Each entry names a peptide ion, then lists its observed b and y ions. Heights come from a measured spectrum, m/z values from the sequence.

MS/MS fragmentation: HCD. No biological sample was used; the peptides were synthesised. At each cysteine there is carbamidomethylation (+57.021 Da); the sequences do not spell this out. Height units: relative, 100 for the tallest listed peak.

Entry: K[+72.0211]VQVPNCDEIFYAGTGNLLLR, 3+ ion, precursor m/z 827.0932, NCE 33
m/z 1224.674 intensidad 38 y11
m/z 1077.605 intensidad 58 y10
m/z 928.454 intensidad 10 y16 2+
m/z 914.542 intensidad 86 y9
m/z 898.445 intensidad 23 b7
m/z 871.433 intensidad 6 y15 2+
m/z 843.505 intensidad 100 y8
m/z 786.483 intensidad 26 y7
m/z 738.414 intensidad 6 b6
m/z 685.436 intensidad 28 y6
m/z 628.414 intensidad 7 y5
m/z 527.319 intensidad 48 b4
m/z 428.250 intensidad 46 b3
m/z 401.287 intensidad 8 y3
m/z 300.192 intensidad 16 b2
m/z 288.203 intensidad 11 y2
m/z 175.119 intensidad 40 y1

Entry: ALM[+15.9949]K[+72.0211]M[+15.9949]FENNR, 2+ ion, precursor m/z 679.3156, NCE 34
m/z 679.316 intensidad 100 y5
m/z 679.315 intensidad 100 b5
m/z 185.128 intensidad 1 b2
m/z 175.119 intensidad 1 y1

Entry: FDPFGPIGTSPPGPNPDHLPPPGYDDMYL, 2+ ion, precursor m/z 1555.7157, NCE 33
m/z 1994.895 intensidad 4 y18
m/z 1629.725 intensidad 3 y14
m/z 1280.587 intensidad 5 y11
m/z 1167.503 intensidad 100 y10
m/z 1070.450 intensidad 45 y9
m/z 1019.483 intensidad 5 b10
m/z 973.397 intensidad 21 y8
m/z 932.451 intensidad 6 b9
m/z 831.404 intensidad 6 b8
m/z 774.382 intensidad 14 b7
m/z 661.298 intensidad 6 b6
m/z 564.245 intensidad 14 b5
m/z 360.155 intensidad 6 b3
m/z 295.165 intensidad 4 y2
m/z 263.103 intensidad 3 b2

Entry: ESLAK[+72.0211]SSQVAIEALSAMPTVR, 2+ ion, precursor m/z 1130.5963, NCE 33
m/z 1659.873 intensidad 26 y16
m/z 1572.841 intensidad 28 y15
m/z 1485.809 intensidad 19 y14
m/z 1357.751 intensidad 28 y13
m/z 1258.682 intensidad 100 y12
m/z 1187.645 intensidad 44 y11
m/z 1074.561 intensidad 63 y10
m/z 945.519 intensidad 40 y9
m/z 874.482 intensidad 30 y8
m/z 761.397 intensidad 56 y7
m/z 603.328 intensidad 23 y5
m/z 601.319 intensidad 18 b5
m/z 472.288 intensidad 89 y4
m/z 401.203 intensidad 17 b4
m/z 330.166 intensidad 23 b3
m/z 274.187 intensidad 11 y2
m/z 217.082 intensidad 10 b2
m/z 175.119 intensidad 56 y1

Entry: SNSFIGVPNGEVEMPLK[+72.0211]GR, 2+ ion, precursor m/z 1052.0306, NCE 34
m/z 1667.879 intensidad 3 y15
m/z 1554.794 intensidad 18 y14
m/z 1497.773 intensidad 3 y13
m/z 1398.705 intensidad 100 y12
m/z 1301.652 intensidad 2 y11
m/z 1187.609 intensidad 5 y10
m/z 1130.587 intensidad 2 y9
m/z 1001.545 intensidad 7 y8
m/z 902.476 intensidad 5 y7
m/z 773.434 intensidad 10 y6
m/z 705.357 intensidad 3 b7
m/z 699.856 intensidad 2 y12 2+
m/z 642.393 intensidad 11 y5
m/z 606.288 intensidad 3 b6
m/z 436.183 intensidad 3 b4
m/z 432.257 intensidad 2 y3
m/z 289.114 intensidad 6 b3
m/z 232.140 intensidad 4 y2
m/z 202.082 intensidad 8 b2
m/z 175.119 intensidad 15 y1

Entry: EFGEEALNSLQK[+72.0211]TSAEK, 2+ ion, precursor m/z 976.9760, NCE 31
m/z 1676.834 intensidad 1 y15
m/z 1490.770 intensidad 6 y13
m/z 1361.727 intensidad 17 y12
m/z 1290.690 intensidad 24 y11
m/z 1177.606 intensidad 28 y10
m/z 1090.505 intensidad 1 b10
m/z 1063.563 intensidad 18 y9
m/z 976.531 intensidad 100 y8
m/z 890.389 intensidad 2 b8
m/z 863.447 intensidad 22 y7
m/z 776.346 intensidad 6 b7
m/z 735.388 intensidad 27 y6
m/z 681.367 intensidad 1 y12 2+
m/z 663.262 intensidad 5 b6
m/z 592.225 intensidad 3 b5
m/z 589.307 intensidad 4 y10 2+
m/z 535.272 intensidad 32 y5
m/z 463.182 intensidad 13 b4
m/z 434.225 intensidad 43 y4
m/z 347.193 intensidad 18 y3
m/z 334.140 intensidad 6 b3
m/z 277.118 intensidad 8 b2
m/z 276.155 intensidad 7 y2
m/z 147.113 intensidad 19 y1

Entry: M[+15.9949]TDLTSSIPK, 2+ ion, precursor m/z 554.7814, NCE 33
m/z 961.520 intensidad 8 y9
m/z 860.472 intensidad 27 y8
m/z 752.313 intensidad 1 b7
m/z 745.445 intensidad 15 y7
m/z 632.361 intensidad 32 y6
m/z 578.249 intensidad 3 b5
m/z 531.314 intensidad 16 y5
m/z 477.201 intensidad 4 b4
m/z 444.282 intensidad 4 y4
m/z 364.117 intensidad 12 b3
m/z 357.250 intensidad 6 y3
m/z 249.090 intensidad 19 b2
m/z 244.166 intensidad 100 y2
m/z 147.113 intensidad 14 y1